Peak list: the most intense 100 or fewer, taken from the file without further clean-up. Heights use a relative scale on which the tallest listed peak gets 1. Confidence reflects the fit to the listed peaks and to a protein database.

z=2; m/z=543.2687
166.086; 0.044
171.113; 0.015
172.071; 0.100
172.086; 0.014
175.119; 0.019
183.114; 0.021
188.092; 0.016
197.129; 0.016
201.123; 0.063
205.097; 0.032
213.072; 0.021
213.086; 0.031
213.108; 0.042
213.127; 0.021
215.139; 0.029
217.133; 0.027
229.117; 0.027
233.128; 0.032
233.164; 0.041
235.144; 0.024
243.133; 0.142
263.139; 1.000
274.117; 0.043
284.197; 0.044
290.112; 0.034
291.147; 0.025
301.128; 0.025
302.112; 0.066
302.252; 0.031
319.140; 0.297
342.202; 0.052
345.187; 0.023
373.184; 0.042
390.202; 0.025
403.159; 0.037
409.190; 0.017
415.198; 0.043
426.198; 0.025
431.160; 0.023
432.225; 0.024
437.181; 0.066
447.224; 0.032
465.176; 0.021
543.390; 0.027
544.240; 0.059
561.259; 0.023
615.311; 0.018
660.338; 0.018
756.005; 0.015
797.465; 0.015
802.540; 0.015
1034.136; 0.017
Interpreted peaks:
- y1, 166.086
- b2, 172.071
- internal-EV-28, 201.123
- internal-GF, 205.097
- internal-LE-28, 215.139
- internal-EV, 229.117
- internal-LE, 243.133
- y2, 263.139
- a3, 291.147
- b3-18, 301.128
- b3-17, 302.112
- b3, 319.140
- internal-LEV, 342.202
- internal-FLE, 390.202
- b4-17, 415.198
- y3, 426.198
- b4, 432.225
- internal-GFLE, 447.224
- b5, 561.259
- b6, 660.338
Assignment: NGFLEVYPF, secure
Calculated monoisotopic mass: 1084.5229 Da; Error: -0.1 ppm; Intensity explained: 70%; Precursor neutral mass: 1084.523 Da

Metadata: The sample comes from Homo sapiens. The sample: material: cells; extract: streptavidin pull-down of biotinylated proteins. Proteins were proteolysed with trypsin. Run on Q Exactive HF. Note that fragments of known charge are reported as if singly charged.